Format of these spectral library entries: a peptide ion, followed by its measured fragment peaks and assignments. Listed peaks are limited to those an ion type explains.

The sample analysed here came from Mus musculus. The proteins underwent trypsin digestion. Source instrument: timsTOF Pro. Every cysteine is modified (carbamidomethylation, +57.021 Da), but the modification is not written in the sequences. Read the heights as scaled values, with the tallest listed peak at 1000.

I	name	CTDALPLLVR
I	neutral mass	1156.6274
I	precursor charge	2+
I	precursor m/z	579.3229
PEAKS
359.103  115 "b3-18"
377.111  119 "b3"
430.143  86 "b4-18"
448.156  115 "b4"
597.402  769 "y5"
710.499  283 "y6"
781.525  346 "y7"
896.556  1000 "y8"
997.605  138 "y9"
Probability correct: 99%